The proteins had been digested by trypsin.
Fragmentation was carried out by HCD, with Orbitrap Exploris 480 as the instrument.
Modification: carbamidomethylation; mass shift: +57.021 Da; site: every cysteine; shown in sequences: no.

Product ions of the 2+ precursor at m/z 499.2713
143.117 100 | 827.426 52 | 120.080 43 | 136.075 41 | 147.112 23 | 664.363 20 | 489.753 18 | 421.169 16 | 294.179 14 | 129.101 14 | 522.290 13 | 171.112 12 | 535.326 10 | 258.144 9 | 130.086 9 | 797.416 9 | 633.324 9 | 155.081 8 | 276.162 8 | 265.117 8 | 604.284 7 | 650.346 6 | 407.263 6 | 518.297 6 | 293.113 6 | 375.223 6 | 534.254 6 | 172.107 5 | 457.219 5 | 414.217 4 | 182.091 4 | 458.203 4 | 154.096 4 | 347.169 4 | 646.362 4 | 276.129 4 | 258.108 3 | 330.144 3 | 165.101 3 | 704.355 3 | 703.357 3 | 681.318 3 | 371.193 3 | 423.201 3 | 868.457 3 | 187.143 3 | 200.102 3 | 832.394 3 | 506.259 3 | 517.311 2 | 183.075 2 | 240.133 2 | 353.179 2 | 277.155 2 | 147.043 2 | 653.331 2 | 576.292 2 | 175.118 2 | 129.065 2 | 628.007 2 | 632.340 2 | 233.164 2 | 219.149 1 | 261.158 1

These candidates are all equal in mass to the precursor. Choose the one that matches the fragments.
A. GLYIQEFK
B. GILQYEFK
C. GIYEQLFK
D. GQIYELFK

It's C: GIYEQLFK.

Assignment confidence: secure, 99%
Labelled peaks: {"143.117": "a2", "827.426": "y6", "120.080": "Imm-F", "136.075": "Imm-Y", "147.112": "y1", "664.363": "y5", "421.169": "int YEQ", "294.179": "y2", "129.101": "y1-H2O", "171.112": "b2", "535.326": "y4", "130.086": "y1-NH3", "265.117": "int YE-CO", "407.263": "y3", "518.297": "y4-NH3", "293.113": "int YE", "534.254": "int IYEQ", "414.217": "y6++", "258.108": "int EQ", "704.355": "b6", "371.193": "int EQL", "517.311": "y4-H2O", "353.179": "int EQL-H2O", "277.155": "y2-NH3", "233.164": "int LF-CO", "261.158": "int LF"}